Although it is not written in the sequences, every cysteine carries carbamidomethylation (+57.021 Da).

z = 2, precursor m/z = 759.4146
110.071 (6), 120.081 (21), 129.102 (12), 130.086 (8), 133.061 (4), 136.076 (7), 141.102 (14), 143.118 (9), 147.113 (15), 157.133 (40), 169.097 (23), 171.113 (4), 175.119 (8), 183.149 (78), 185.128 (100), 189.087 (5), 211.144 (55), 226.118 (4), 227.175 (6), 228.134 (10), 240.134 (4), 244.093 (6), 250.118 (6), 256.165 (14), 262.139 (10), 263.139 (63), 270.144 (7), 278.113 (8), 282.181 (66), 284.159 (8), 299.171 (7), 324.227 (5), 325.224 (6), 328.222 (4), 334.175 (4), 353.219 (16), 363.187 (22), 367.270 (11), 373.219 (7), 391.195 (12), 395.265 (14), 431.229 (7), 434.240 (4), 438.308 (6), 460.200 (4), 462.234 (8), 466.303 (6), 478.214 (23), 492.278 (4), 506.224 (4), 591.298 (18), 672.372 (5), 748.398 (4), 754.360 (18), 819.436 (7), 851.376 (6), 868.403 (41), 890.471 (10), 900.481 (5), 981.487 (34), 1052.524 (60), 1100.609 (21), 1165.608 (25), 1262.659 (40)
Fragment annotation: 129.102 (y1-H2O), 130.086 (y1-NH3), 136.076 (imm(Y)), 141.102 (internal AP-CO), 147.113 (y1), 157.133 (a2), 169.097 (internal AP), 183.149 (internal PL-CO), 185.128 (b2), 211.144 (internal PL), 228.134 (internal IN), 240.134 (internal AAP), 250.118 (internal NY-CO), 256.165 (b3), 262.139 (y2), 278.113 (internal NY), 282.181 (internal APL), 299.171 (internal AIN), 325.224 (a4), 353.219 (b4), 363.187 (y3), 391.195 (internal INY), 395.265 (internal PLAI), 438.308 (a5), 460.200 (y4-H2O), 462.234 (internal AINY), 466.303 (b5), 478.214 (y4), 506.224 (internal NYLD), 591.298 (y5), 672.372 (internal PLAINY), 754.360 (y6), 851.376 (y7-NH3), 868.403 (y7), 981.487 (y8), 1052.524 (y9), 1165.608 (y10), 1262.659 (y11)
Proposed sequence: LAAPLAINYLDTDK
Reliability: 0.99
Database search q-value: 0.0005
Measured neutral mass: 1516.815 Da

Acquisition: The study's record names Spodoptera frugiperda and Trichoplusia ni. Sample details: strain: Sf21; material: cells; extract: tryptic peptides, high pH reversed-phase prefractionated; method: MaxQuant Andromeda peak list, HCD FTMS. Cleavage enzyme: trypsin. Multiply charged fragments may be listed at their singly charged m/z, since the data were charge-deconvoluted.